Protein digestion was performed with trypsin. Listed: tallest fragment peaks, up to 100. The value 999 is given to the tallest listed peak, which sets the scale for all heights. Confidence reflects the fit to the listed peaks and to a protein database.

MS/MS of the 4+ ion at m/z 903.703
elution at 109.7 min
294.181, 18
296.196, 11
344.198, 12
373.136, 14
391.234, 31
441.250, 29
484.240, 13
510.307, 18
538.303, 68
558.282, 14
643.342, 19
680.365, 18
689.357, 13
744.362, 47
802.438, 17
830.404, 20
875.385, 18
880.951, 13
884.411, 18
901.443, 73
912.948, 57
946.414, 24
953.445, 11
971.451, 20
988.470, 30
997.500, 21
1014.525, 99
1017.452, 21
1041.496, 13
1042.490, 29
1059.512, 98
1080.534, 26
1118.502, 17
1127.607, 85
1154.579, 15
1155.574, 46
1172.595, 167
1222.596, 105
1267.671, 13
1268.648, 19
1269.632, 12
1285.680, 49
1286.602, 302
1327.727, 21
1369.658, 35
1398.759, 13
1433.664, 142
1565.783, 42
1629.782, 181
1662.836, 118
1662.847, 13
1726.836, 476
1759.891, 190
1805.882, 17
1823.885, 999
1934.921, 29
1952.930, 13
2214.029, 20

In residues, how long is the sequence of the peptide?
Number of residues: 33.

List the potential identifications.
ASPDINNYLALIISSSEPPPVFPATASDWHM(ox)VR (99%)

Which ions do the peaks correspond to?
1823.885 y16 | 1726.836 y15 | 1286.602 y11 | 1759.891 y16-CH4SO | 1629.782 y14 | 1172.595 b11 | 1433.664 y12 | 1662.836 y15-CH4SO | 1222.596 y11-CH4SO | 1059.512 b10 | 538.303 PPPVF internal | 1285.680 b12 | 744.362 y5 | 1155.574 b11-NH3 | 1565.783 y14-CH4SO | 1369.658 y12-CH4SO | 391.234 PPPV internal | 988.470 b9 | 1042.490 b10-NH3 | 441.250 PPVF internal | 1934.921 y17-H2O | 946.414 y7 | 1017.452 y8 | 971.451 b9-NH3 | 2214.029 y20 | 1268.648 b12-NH3 | 680.365 y5-CH4SO | 294.181 PPV internal | 875.385 b8 | 1118.502 y9 | 1805.882 y16-H2O | 1154.579 b11-H2O | 558.282 y4 | 1952.930 y17 | 1041.496 b10-H2O | 484.240 b5 | 1267.671 b12-H2O | 1398.759 b13 | 344.198 PVF internal